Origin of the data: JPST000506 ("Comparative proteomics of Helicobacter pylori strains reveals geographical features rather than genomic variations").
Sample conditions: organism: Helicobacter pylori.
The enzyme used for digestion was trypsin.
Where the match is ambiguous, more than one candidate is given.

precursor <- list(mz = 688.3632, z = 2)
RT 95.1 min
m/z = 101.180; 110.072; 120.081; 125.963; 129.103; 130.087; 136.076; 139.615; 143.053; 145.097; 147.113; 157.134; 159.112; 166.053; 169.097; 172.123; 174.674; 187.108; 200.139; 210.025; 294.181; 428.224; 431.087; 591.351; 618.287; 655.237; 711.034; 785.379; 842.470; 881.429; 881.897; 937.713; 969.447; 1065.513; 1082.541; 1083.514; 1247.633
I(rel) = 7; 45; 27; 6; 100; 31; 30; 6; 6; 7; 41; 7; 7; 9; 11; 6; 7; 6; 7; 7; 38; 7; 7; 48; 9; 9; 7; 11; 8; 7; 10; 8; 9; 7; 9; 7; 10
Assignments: 147.113 y1 +K; 294.181 y2 +F; 591.351 y5 +PSL; 1247.633 y11; 200.139 b2 +KA; 428.224 b4 +NN; 785.379 b7 +DLE; 1082.541 b10 +PSL; 129.103 y1-H2O; 130.087 y1-NH3; 1065.513 b10-NH3; 120.081 imm F
Match: KANNDLEPSLFK, high, 99%
Elemental formula: C61H98N16O20; Calculated mass: 1374.7143 Da; Cleavages seen: 6 of 11; Protein match: Arginine--tRNA ligase (argS, A0AAD1DCS8); Protein positions: 201-212; Protein's organism: Helicobacter pylori; Observed mass: 1374.712 Da; Residues whose order the peaks leave open: D5-E7, P8-L10